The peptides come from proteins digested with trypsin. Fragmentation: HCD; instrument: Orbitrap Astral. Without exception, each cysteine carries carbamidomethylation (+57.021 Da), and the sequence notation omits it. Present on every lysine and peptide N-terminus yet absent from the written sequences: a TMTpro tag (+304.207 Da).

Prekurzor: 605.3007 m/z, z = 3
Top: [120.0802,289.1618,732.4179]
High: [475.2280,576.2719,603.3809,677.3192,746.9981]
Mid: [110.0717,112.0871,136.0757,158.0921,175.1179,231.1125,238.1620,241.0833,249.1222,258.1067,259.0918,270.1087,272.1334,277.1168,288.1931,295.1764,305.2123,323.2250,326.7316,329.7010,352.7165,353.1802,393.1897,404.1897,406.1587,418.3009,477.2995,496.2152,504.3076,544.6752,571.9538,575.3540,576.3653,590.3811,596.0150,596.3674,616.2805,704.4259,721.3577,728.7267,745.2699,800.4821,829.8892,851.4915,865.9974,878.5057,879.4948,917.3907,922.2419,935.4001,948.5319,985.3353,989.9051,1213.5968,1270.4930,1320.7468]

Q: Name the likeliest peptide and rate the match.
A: LGQEFEETTADNR (99%)

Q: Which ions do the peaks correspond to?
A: 175.1179 is y1; 289.1618 is y2; 404.1897 is y3; 475.2280 is y4; 576.2719 is y5; 677.3192 is y6; 935.4001 is y8; 418.3009 is b1; 603.3809 is b3; 732.4179 is b4; 879.4948 is b5; 158.0921 is y1-NH3; 272.1334 is y2-NH3; 917.3907 is y8-H2O; 704.4259 is a4; 851.4915 is a5; 241.0833 is int. EE-H2O; 249.1222 is int. EF-CO; 258.1067 is int. QE; 259.0918 is int. EE; 277.1168 is int. EF; 406.1587 is int. EFE; 112.0871 is immonium R-NH3; 120.0802 is immonium F; 305.2123 is intact tag